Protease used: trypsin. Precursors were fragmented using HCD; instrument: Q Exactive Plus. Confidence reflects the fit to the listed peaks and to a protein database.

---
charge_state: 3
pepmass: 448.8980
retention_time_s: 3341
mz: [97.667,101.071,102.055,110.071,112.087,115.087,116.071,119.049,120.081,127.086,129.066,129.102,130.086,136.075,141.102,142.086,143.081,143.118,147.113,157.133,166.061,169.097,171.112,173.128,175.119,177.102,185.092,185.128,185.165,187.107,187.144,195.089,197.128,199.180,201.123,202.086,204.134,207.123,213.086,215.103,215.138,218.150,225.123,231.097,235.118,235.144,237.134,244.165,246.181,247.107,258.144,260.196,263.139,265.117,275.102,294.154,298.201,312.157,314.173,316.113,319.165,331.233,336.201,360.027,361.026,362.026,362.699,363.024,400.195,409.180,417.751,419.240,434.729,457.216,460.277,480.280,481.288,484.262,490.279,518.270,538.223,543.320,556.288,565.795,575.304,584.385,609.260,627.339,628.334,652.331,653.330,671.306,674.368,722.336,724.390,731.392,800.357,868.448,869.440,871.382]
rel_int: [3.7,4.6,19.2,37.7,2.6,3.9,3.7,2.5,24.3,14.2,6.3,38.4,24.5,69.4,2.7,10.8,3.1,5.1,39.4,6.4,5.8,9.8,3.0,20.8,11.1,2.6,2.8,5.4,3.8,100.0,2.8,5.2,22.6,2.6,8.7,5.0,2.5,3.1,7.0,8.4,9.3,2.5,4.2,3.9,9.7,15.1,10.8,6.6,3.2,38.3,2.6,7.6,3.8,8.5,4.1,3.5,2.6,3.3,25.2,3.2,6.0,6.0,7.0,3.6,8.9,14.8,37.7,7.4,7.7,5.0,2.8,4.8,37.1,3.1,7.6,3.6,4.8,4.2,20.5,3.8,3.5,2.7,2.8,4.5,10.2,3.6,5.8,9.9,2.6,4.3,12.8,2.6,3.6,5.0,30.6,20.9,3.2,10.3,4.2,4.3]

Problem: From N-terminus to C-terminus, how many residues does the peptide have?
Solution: It has 12 residues.

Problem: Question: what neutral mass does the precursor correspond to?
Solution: 1343.672 Da. Working: subtract the proton mass 1.00728 from the m/z, then multiply by 3.

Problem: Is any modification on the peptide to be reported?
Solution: No, nothing to report.

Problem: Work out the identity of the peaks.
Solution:
102.055,immonium E
110.071,immonium H
129.102,y1-H2O
130.086,y1-NH3
136.075,immonium Y
147.113,y1
187.107,a2
215.103,b2
260.196,y2
294.154,internal-VHG
314.173,internal-EAL
316.113,internal-DEA
331.233,y3
400.195,internal-YVH
409.180,internal-HGVD
434.729,y8^2
457.216,internal-YVHG
460.277,y4
484.262,y9^2
565.795,y10^2
575.304,y5
671.306,b6
674.368,y6
731.392,y7
868.448,y8

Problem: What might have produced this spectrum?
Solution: DVYVHGVDEALK [high, 99%]

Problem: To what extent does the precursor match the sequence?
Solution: Calculated m/z 448.8980 implies an error of 0.0 ppm.